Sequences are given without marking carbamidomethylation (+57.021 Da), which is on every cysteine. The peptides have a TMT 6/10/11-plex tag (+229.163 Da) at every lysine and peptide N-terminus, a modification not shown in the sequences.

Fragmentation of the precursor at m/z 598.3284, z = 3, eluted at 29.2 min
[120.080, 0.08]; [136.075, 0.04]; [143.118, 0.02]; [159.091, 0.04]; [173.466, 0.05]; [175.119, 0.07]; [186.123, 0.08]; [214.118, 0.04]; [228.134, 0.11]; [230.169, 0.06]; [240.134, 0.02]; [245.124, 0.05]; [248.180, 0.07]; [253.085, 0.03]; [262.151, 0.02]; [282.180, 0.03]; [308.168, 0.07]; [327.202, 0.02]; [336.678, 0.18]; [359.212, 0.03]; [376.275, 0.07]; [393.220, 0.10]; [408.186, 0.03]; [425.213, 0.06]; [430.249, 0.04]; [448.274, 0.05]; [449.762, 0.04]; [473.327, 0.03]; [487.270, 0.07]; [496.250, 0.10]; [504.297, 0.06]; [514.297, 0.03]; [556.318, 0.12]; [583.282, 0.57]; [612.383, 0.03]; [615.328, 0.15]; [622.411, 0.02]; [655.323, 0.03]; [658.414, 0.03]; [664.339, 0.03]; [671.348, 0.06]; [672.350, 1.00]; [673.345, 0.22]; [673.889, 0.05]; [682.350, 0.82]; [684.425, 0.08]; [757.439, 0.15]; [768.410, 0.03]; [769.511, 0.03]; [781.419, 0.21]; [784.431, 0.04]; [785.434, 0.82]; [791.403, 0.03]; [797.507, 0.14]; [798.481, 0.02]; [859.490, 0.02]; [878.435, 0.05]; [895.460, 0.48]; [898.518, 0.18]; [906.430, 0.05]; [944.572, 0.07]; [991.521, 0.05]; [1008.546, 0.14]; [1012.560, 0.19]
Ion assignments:
y1 +R 175.119
y2 +S 262.151
y3 +Y 425.213
y4 +A 496.250
y5 +S 583.282
y6 +V 682.350
y7 +V 781.419
y8 +N 895.460
y9 +L 1008.546
b1 +E 359.212
b2 +A 430.249
b3 +G 487.270
b4 +Q 615.328
b5 +G 672.350
b6 +L 785.434
b7 +L 898.518
b8 +N 1012.560
y2-NH3 245.124
y3-NH3 408.186
y6-H2O 664.339
y8-NH3 878.435
y9-NH3 991.521
b5-NH3 655.323
b6-NH3 768.410
a6 757.439
internal NV-CO 186.123
internal NV 214.118
internal LN 228.134
internal LNV 327.202
imm Y 136.075
tag ion 230.169
Rank 1: EAGQGLLNVVSAYSR
Confidence in the match: almost certain, 99%
Alternatives: none in contention
Formula: C75[13C]4H130N21[15N]O25
Calculated monoisotopic mass: 1791.9682 Da
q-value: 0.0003
Source protein: Peptidase C14 caspase domain-containing protein (CTHT_0048660, G0SB27)
Taxon: Chaetomium thermophilum
Order not shown by the fragments: none

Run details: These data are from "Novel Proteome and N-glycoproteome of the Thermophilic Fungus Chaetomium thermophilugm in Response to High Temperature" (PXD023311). The biological source of the sample is Thermochaetoides thermophila. Sample details: strain: CGMCC 3.17990; material: mycelium; medium: CCM medium; time: 3 days growth; temperature: 30, 50 and 55 °C mixed in one TMT set; fraction: 18. Digestion protease: trypsin. The instrument was Q Exactive Plus, and the fragmentation method was HCD.